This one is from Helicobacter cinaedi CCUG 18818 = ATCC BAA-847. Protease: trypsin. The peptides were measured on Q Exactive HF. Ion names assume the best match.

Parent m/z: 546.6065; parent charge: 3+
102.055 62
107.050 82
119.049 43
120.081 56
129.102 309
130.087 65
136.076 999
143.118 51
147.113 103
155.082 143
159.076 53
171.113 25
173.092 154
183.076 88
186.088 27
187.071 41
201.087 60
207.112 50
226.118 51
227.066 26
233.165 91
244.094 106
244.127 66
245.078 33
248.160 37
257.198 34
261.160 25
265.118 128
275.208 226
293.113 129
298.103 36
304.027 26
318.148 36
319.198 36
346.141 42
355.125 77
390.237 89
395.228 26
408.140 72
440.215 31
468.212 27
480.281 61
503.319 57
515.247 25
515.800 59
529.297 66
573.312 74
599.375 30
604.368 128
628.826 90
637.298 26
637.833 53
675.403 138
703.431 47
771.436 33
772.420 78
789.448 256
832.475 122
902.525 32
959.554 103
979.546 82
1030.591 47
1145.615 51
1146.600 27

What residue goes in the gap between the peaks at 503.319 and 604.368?
The gap equals 101.049 and corresponds to threonine (T), which has a residue mass of 101.048.

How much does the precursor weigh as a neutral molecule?
1636.798 Da, from (m/z − 1.00728) × 3.

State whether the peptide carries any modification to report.
No reportable modification.

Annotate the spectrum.
147.113 -> y1, 275.208 -> y2, 390.237 -> y3, 503.319 -> y4, 604.368 -> y5, 675.403 -> y6, 789.448 -> y7, 395.228 -> y7++, 902.525 -> y8, 959.554 -> y9, 480.281 -> y9++, 1030.591 -> y10, 515.800 -> y10++, 1145.615 -> y11, 573.312 -> y11++, 637.833 -> y12++, 201.087 -> b2, 129.102 -> y1-H2O, 130.087 -> y1-NH3, 257.198 -> y2-H2O, 771.436 -> y7-H2O, 772.420 -> y7-NH3, 628.826 -> y12-H2O++, 183.076 -> b2-H2O, 346.141 -> b3-H2O, 102.055 -> a1, 173.092 -> a2, 143.118 -> int(GL-CO), 159.076 -> int(DA-CO), 171.113 -> int(GL), 186.088 -> int(NA), 187.071 -> int(DA), 227.066 -> int(ED-H2O), 244.094 -> int(DAG), 244.127 -> int(DK), 245.078 -> int(ED), 265.118 -> int(YE-CO), 293.113 -> int(YE), 408.140 -> int(YED), 136.076 -> imm. Y

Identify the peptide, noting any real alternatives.
EAYEDAGLNATIDKK (confident, 99%)

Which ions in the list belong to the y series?
y1, y2, y3, y4, y5, y6, y7, y8, y9, y10, y11 and y12.

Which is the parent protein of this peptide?
Outer membrane protein (HCBAA847_0116, A0AAI8QF96), residues 566 to 580 (shared; other genes: 1).